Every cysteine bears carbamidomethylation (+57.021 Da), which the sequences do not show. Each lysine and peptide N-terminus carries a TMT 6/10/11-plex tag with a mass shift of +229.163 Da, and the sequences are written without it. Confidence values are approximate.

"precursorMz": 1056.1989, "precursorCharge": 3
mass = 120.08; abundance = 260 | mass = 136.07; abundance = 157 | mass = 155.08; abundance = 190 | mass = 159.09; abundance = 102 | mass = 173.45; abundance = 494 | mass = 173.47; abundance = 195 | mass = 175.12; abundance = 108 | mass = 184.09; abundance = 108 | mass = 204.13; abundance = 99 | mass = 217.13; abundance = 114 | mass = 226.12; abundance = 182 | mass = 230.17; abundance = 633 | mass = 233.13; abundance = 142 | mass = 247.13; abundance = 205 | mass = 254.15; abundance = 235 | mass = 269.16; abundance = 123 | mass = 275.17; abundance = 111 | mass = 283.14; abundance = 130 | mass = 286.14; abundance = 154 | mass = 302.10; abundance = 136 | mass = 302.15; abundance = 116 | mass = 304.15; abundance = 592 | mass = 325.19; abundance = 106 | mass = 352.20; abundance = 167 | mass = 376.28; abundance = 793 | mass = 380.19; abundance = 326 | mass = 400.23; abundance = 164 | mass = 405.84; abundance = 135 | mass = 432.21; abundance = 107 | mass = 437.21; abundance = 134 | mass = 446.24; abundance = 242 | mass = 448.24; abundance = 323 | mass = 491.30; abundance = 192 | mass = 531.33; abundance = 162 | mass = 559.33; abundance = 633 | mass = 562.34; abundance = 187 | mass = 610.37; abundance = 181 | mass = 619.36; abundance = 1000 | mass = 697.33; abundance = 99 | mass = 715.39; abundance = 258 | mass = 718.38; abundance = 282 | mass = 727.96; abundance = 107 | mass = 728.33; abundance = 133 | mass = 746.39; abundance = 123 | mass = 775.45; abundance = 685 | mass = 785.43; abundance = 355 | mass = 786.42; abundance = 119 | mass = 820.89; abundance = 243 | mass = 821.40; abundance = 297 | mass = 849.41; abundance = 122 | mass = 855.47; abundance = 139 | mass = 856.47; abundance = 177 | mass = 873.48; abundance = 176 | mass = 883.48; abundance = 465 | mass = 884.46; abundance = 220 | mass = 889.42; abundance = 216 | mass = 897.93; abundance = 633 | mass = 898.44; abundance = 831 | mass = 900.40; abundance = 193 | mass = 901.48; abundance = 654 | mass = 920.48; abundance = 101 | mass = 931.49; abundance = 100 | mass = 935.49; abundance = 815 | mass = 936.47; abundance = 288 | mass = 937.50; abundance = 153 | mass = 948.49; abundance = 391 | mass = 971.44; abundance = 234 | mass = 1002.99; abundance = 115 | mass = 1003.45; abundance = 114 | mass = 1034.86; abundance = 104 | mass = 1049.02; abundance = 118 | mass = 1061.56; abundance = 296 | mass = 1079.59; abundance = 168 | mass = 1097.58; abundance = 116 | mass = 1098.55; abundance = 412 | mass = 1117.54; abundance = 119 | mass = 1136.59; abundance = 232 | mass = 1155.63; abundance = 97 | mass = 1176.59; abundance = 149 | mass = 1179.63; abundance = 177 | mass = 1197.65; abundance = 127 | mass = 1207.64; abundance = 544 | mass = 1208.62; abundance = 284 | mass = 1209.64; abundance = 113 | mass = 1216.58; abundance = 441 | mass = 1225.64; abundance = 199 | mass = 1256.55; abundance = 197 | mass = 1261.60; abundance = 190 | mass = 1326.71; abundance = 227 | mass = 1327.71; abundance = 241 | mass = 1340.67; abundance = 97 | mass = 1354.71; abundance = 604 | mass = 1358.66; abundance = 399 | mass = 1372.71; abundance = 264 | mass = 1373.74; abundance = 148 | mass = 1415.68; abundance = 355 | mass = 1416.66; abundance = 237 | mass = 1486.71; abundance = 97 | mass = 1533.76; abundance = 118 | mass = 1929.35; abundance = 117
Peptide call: W(diox)PLGWPVGAFPGPQGPYYCGVGADK (prob. 90%)
Calculated monoisotopic mass: 3165.5788 Da
Mass error: -1.2 ppm
Cleavages seen: 18 of 24
Peak assignments:
120.08	Imm-F
136.07	Imm-Y
155.08	internal PG
159.09	Imm-W
226.12	internal PQ
230.17	cleaved tag
254.15	internal PVG
283.14	internal GPQ
302.15	internal FPG
325.19	internal PVGA
376.28	y1
380.19	internal PGPQ
437.21	internal PGPQG
448.24	b1
491.30	y2
562.34	y3
619.36	y4
715.39	b4
775.45	y6
820.89	y13++
821.40	y13++ isotope
849.41	y14++
873.48	a5
883.48	b5-H2O
889.42	y15-NH3++
897.93	y15++
901.48	b5
935.49	y7
1079.59	b7-H2O
1097.58	b7
1098.55	y8
1136.59	b8-H2O
1197.65	a9
1207.64	b9-H2O
1225.64	b9
1261.60	y9
1340.67	y10-H2O
1354.71	b10-H2O
1358.66	y10
1372.71	b10
1415.68	y11

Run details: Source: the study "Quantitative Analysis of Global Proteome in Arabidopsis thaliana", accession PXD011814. Sample organism: Arabidopsis thaliana. Quantitative proteomics of Arabidopsis thaliana seedlings comparing the gr1 mutant with wild type. Samples were TMT 6-plex labelled, pooled and fractionated by high pH reverse-phase HPLC, so each run is one fraction of the mixed sample. Recorded for this sample: material: seedling. For digestion, trypsin was used. Instrument used: Q Exactive. Fragmentation used: HCD.